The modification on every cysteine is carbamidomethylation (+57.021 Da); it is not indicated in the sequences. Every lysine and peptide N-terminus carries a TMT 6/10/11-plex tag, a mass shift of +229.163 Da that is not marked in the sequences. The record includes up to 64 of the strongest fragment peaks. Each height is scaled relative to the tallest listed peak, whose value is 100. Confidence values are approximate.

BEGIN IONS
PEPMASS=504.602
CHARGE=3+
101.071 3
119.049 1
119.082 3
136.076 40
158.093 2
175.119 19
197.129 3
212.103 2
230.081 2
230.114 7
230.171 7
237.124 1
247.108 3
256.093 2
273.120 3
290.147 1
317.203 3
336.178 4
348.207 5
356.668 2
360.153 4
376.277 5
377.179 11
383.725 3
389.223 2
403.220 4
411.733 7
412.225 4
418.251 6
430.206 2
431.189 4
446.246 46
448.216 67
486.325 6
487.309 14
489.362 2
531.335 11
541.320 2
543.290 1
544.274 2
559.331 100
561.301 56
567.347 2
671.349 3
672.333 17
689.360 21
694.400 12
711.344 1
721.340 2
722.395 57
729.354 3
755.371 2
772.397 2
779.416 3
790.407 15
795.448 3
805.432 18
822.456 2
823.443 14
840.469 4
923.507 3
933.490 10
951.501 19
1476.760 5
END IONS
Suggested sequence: SELYTQIASDR, probability 0.99
Mods: only the fixed ones | Molecular formula: C62[13C]4H107N16[15N]O23 | Explained intensity: 86% | Cleavages seen: 10 of 10 | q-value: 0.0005 | Source protein: Peroxisomal succinyl-coenzyme A thioesterase (Acot4, Q8BWN8) | Stretches of unproven order: none
Explained peaks: b3 559.331, y4 448.216, b4 722.395, y5 561.301, b2 446.246, Imm-Y 136.076, y6 689.360, b6 951.501, y1 175.119, b5-18 805.432, y6-17 672.333, y7 790.407, b5 823.443, a4 694.400, a3 531.335, y3 377.179, b6-18 933.490, intact tag 230.171, internal TQ 230.114, a2 418.251, y4-17 431.189, y6-18^2+ 336.178, y3-17 360.153, y2-17 273.120, a5 795.448, Imm-Q 101.071, a6 923.507, y6-18 671.349, b1 317.203, internal TQ-18 212.103, y5-17 544.274, y1-17 158.093, y4-18 430.206, b3-18 541.320, y7-18 772.397, y5-18 543.290, y2 290.147

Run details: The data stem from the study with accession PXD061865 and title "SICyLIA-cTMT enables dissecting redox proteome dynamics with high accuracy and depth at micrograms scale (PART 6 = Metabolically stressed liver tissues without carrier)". Source organism: Mus musculus. Experimental condition: strain: C57BL/6J background; material: liver; tmt channels: wild type and ob/ob mouse livers. The protease here was trypsin. Tandem mass spectra were obtained on Orbitrap Fusion Lumos. Charge deconvolution was applied to those fragments whose charge was readable.